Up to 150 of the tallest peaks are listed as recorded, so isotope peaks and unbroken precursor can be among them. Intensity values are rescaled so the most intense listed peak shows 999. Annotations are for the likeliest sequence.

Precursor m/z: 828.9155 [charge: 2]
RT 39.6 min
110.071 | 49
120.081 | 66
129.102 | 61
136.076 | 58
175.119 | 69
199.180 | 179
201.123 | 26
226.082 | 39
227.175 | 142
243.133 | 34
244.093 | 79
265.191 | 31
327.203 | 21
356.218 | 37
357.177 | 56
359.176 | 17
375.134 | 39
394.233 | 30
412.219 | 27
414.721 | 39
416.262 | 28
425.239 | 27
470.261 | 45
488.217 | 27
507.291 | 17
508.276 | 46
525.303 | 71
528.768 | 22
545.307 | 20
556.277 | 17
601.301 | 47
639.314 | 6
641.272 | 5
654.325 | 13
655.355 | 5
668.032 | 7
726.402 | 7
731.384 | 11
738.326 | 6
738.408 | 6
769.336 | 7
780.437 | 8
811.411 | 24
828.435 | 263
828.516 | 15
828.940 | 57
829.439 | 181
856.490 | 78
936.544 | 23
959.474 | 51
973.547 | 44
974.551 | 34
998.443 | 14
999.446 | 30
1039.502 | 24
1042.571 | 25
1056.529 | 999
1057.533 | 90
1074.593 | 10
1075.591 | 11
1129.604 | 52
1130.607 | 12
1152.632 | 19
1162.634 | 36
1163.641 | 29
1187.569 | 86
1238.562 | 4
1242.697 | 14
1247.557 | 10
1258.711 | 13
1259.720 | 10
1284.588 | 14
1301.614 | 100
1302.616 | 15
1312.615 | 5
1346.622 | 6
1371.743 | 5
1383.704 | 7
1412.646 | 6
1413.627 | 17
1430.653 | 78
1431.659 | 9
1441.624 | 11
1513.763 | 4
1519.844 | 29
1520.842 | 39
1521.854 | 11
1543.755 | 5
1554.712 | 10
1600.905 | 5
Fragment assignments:
175.119 → y(1)
416.262 → y(3)
545.307 → y(4)
731.384 → y(5)
414.721 → y(6)++
959.474 → y(7)
1056.529 → y(8)
528.768 → y(8)++
1187.569 → y(9)
1301.614 → y(10)
1430.653 → y(11)
227.175 → b(2)
356.218 → b(3)
470.261 → b(4)
601.301 → b(5)
811.411 → y(6)-NH3
1039.502 → y(8)-NH3
1284.588 → y(10)-NH3
1412.646 → y(11)-H2O
1413.627 → y(11)-NH3
199.180 → a(2)
226.082 → int(EN-H2O)
243.133 → int(LE)
244.093 → int(EN)
357.177 → int(LEN)
375.134 → int(ENM)
488.217 → int(LENM)
641.272 → int(PMPWE)
654.325 → int(PWEQI)
769.336 → int(PMPWEQ)
1057.533 → y(8) isotope
1302.616 → y(10) isotope
1431.659 → y(11) isotope
Peptide: LLENMPMPWEQIR
ID confidence: 99%
Precursor mass error: +0.0 ppm; Intensity explained: 59%; Backbone bonds with an ion: 10 of 12; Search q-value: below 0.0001; Residues the ladder does not order: Q11-I12

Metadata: Biological source: Homo sapiens. The digest was prepared with trypsin. Precursor fragmentation: HCD.